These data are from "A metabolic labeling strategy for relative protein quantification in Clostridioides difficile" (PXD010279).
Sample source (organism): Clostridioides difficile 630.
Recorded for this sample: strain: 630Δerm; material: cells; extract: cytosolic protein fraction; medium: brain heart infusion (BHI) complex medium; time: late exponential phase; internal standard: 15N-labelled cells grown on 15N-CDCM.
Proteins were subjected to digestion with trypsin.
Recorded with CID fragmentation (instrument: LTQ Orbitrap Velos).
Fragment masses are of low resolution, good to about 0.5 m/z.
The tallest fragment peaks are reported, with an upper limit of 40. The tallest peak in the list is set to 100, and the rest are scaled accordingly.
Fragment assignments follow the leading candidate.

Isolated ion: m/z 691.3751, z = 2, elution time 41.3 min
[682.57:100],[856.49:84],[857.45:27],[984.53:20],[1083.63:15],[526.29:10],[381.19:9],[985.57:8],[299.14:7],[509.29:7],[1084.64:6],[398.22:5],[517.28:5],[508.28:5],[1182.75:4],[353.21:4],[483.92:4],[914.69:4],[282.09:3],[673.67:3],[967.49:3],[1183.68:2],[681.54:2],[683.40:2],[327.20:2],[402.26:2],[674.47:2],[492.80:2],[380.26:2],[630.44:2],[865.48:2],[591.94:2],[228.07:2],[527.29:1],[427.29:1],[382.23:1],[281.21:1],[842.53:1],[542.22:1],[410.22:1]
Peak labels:
ion	m/z
y3	402.26
y4	517.28
y7	856.49
y8	984.53
y9	1083.63
y10	1182.75
b3	299.14
b4	398.22
b5	526.29
b8	865.48
y8-NH3	967.49
y8-H2O^2	483.92
b3-H2O	281.21
b3-NH3	282.09
b4-H2O	380.26
b4-NH3	381.19
b5-H2O	508.28
b5-NH3	509.29
precursor-H2O^2	682.57
b4-NH3+i	382.23
b5+i	527.29
y7+i	857.45
y8+i	985.57
y9+i	1084.64
y10+i	1183.68
Best hit: QAVVQPEIDNIR
Confidence: confident, 99%
Other candidates: nothing close
Mods: none | Elemental formula: C59H100N18O20 | Precursor error: -0.3 ppm | Matched intensity: 92% | Backbone bonds with an ion: 6 of 11 | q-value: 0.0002 | From protein: Glutamate synthase (aspB1, Q18C58) | Residues: 190-201 | Taxon: Clostridioides difficile | Neutral mass: 1380.736 Da